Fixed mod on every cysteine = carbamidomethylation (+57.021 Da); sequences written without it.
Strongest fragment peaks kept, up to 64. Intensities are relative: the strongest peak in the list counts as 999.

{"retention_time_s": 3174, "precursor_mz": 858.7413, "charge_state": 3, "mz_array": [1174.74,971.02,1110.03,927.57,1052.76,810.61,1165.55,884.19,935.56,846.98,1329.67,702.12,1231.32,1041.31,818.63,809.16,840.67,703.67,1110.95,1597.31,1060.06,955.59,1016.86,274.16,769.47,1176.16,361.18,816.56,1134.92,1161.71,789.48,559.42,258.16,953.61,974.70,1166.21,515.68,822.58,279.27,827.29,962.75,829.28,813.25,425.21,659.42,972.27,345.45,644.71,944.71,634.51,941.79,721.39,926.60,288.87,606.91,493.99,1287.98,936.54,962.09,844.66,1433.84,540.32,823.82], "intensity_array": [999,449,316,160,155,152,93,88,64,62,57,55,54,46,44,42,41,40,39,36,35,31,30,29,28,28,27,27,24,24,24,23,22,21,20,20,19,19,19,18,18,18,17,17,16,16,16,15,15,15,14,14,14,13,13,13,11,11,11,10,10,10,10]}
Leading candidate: ILEDYSSFSVQEVSEEAKEAGEK - 90%
Formula: C111H172N26O44 | Theoretical neutral mass: 2573.2021 Da | Precursor error: -0.0 ppm | Backbone bonds with an ion: 8 of 22 | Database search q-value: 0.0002 | Neutral mass: 2573.202 Da | Residues whose order the peaks leave open: S9-K23
Peak labels: 258.16 -> y2-H2O, 702.12 -> y19^3, 810.61 -> y15^2, 884.19 -> y16^2, 927.57 -> y17^2, 955.59 -> b8, 971.02 -> y18^2, 1052.76 -> y19^2, 1110.03 -> y20^2, 1165.55 -> y21-H2O^2, 1174.74 -> y21^2, 1231.32 -> y22^2

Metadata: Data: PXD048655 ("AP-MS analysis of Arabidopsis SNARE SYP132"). Source organism: Arabidopsis thaliana. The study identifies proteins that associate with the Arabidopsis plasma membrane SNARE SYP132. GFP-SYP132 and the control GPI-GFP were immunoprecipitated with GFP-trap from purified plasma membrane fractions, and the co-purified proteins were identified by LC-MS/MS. Experimental condition: material: plasma membrane fraction, GFP-trap co-immunoprecipitate. Digestion protease: trypsin. Spectra from LTQ Orbitrap Elite, fragmentation method CID. Expect fragment mass errors of up to 0.5 m/z.